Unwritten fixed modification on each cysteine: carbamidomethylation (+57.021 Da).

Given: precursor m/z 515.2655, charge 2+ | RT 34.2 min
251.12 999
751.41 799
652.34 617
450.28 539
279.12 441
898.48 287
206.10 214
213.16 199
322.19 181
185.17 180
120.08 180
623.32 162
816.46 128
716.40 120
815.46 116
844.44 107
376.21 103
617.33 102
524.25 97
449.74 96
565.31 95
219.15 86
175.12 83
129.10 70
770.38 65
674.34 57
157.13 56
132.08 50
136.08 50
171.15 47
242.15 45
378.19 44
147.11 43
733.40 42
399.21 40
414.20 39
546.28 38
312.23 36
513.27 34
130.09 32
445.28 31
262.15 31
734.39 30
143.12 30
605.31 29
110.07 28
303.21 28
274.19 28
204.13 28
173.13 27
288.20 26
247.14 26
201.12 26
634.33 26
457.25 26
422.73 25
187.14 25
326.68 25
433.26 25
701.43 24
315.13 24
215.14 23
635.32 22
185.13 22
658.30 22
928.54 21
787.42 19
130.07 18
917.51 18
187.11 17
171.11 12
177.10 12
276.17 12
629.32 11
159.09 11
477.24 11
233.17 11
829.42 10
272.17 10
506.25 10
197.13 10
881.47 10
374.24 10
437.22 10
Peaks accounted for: 120.08 [immonium F]; 129.10 [y1-H2O]; 130.09 [y1-NH3]; 147.11 [y1]; 187.11 [internal VS]; 219.15 [internal FV-CO]; 247.14 [internal FV]; 251.12 [a2]; 279.12 [b2]; 326.68 [y5++]; 376.21 [y6++]; 378.19 [b3]; 433.26 [y3-NH3]; 449.74 [y7++]; 450.28 [y3]; 565.31 [y4]; 634.33 [y5-H2O]; 635.32 [y5-NH3]; 652.34 [y5]; 733.40 [y6-H2O]; 734.39 [y6-NH3]; 751.41 [y6]; 898.48 [y7]
Possible identities:
  MFVSDFRK	99%
Mods: none; Chemical formula: C47H72N12O12S; Intensity explained: 61%; Backbone bonds with an ion: 6 of 7

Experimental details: Species: Homo sapiens. The protease used was trypsin. Precursor fragmentation: HCD.